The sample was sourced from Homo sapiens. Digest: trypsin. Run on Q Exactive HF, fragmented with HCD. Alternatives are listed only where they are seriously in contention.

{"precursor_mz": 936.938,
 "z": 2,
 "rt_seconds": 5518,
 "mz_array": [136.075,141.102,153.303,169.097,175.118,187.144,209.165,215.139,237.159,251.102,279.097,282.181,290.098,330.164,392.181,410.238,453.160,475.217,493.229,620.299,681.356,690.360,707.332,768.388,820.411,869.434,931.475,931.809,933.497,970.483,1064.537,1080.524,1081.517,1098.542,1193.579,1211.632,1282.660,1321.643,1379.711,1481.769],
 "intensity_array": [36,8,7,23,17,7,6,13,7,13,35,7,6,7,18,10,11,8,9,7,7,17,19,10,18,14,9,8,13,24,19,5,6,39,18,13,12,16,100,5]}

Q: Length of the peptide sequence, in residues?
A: Peptide length = 17 residues.

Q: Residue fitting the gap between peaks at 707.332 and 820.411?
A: The spacing comes out at 113.079. That corresponds to leucine or isoleucine (L/I), residue mass 113.084.

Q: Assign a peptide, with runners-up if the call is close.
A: YSSDVQEMILSSATADR (99%)

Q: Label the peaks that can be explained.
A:
- imm. Y, 136.075
- y1, 175.118
- b2, 251.102
- SSD internal, 290.098
- b4, 453.160
- y6, 620.299
- y7, 707.332
- y8, 820.411
- y9, 933.497
- y10, 1064.537
- y11, 1193.579
- y12, 1321.643

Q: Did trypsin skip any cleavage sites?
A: No missed sites.